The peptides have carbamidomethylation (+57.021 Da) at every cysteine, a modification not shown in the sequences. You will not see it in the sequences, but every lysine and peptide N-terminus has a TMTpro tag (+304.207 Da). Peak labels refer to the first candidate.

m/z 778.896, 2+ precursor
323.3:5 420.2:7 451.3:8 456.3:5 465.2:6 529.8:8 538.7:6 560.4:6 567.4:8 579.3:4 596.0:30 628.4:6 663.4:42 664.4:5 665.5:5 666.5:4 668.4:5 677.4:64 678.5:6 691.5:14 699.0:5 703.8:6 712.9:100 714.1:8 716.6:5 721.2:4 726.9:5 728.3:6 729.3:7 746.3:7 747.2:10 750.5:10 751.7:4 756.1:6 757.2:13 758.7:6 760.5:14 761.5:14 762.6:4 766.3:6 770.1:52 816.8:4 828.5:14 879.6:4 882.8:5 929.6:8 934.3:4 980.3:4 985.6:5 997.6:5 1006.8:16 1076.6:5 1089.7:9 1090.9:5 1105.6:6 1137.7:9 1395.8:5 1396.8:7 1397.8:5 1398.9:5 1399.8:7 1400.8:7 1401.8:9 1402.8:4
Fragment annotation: y6 = 628.4; y7 = 729.3; y9 = 997.6; b3 = 560.4; b4 = 691.5; b5 = 828.5; b6 = 929.6; b7 = 1076.6; b8++ = 567.4; b9++ = 596.0; b10++ = 677.4; b11++ = 712.9; a4 = 663.4; a11 = 1396.8; precursor-H2O++ = 770.1
Possible identities:
- GVVMHTFGGYAN	0.99
Modified residues: only the fixed ones; Matched intensity: 54%; Backbone bonds with an ion: 9 of 11; Neutral mass: 1555.777 Da; Cleavage: one end was not made by the enzyme; Stretches of unproven order: G1-V3

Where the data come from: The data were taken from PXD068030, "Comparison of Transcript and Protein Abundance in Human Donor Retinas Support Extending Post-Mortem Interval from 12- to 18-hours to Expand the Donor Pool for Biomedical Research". The sample material stems from Homo sapiens. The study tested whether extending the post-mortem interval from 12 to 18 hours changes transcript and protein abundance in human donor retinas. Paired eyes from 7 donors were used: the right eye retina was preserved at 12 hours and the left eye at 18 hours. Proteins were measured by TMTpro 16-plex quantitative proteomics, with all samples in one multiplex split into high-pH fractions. Sample conditions: material: retina (macular punch inferior to fovea); mixed in multiplex: post-mortem interval 12 h and 18 h, 7 donors; fraction: high pH fraction 29% acetonitrile. The proteins had been digested by trypsin. Spectra were recorded on Orbitrap Eclipse using CID fragmentation. Fragment m/z values are accurate only to about 0.5.